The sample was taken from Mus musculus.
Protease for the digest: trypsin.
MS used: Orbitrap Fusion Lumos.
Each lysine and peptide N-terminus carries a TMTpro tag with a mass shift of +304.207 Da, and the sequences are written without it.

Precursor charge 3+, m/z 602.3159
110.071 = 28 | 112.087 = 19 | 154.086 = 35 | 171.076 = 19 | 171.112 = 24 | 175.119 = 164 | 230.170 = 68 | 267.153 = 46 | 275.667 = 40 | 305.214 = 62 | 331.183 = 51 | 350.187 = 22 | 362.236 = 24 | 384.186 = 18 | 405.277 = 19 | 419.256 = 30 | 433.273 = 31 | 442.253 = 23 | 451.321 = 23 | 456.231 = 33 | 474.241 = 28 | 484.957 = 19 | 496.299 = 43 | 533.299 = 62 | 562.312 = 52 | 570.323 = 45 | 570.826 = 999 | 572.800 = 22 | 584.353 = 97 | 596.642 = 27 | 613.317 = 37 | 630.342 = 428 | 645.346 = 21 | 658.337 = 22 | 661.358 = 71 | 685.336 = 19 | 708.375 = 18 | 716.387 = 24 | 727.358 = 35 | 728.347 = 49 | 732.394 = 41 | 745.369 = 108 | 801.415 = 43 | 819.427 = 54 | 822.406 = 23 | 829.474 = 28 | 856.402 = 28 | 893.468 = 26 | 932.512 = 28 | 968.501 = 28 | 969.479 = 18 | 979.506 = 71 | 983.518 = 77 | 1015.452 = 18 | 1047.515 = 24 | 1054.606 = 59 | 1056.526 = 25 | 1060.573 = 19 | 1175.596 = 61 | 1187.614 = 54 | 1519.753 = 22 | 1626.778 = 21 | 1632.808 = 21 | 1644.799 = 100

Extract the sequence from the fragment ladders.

Precursor neutral mass is 1803.926 Da (m/z 602.3159, charge state 3+).

Start at 19.018 (water plus a proton) and follow the y series from the C-terminus:
y1 175.119: +156.101 = R
y(n) 630.342: +455.223 = an unresolved gap
y(n) 745.369: +115.027 = perhaps D
Step from the last y ion to MH+: 1059.56 = an unresolved gap

Start at 1.007 (a proton) and follow the b series from the N-terminus:
b1 362.236: +361.229 = G with the terminal +304.21
b2 419.256: +57.020 = G
b3 533.299: +114.043 = N
b4 661.358: +128.059 = Q
b5 732.394: +71.036 = A
b6 819.427: +87.033 = S
b7 932.512: +113.085 = L/I
b8 1060.573: +128.061 = Q
b9 1175.596: +115.023 = perhaps D

The steps fix GGNQASLQ{115.023}{455.223}R, where a mass stands for residues that they leave open. L is written for L/I.

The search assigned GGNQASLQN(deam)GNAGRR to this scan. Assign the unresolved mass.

115.023 Da is N(deam), whose residues add up to 115.027.
455.223 Da is GNAGR, whose residues add up to 455.224.
Peptide mass: 1803.926 Da (calculated).

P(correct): 99%
Peak annotations:
y1	175.119
y6	630.342
y7	745.369
b1	362.236
b2	419.256
b3	533.299
b4	661.358
b5	732.394
b6	819.427
b7	932.512
b8	1060.573
b9	1175.596
y4-NH3	442.253
y6-NH3	613.317
y7-NH3	728.347
y8-NH3	856.402
y9-NH3	969.479
y10-NH3	1056.526
y13-NH3²⁺	685.336
b6-H2O	801.415
precursor-NH3³⁺	596.642
imm. R-NH3	112.087
cleaved tag	305.214